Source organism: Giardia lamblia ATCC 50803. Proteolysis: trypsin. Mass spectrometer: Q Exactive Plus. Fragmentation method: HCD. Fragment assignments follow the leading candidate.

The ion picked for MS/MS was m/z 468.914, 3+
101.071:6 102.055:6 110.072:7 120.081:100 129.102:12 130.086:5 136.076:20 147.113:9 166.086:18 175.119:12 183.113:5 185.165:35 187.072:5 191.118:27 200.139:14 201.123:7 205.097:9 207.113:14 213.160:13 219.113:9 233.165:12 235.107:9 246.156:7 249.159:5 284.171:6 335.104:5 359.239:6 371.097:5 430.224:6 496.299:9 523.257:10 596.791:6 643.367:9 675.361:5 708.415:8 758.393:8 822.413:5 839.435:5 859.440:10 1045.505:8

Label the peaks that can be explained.
y1	175.12
y2	246.16
y3	359.24
y4	496.30
y5	643.37
y6	758.39
y7	859.44
y7^2+	430.22
y9	1045.51
y9^2+	523.26
y10^2+	596.79
b2	213.16
a2	185.17
int. GE	187.07
int. FG	205.10
Imm-E	102.06
Imm-H	110.07
Imm-F	120.08

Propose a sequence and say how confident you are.
VLFGETDFHLAR
Estimated confidence: near certain
Could also be: none found

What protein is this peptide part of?
IAD-1alpha dynein heavy chain (GL50803_00100906, A8BUK9, Giardia intestinalis), residues 471 to 482.

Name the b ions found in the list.
b2.

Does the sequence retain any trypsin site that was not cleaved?
None.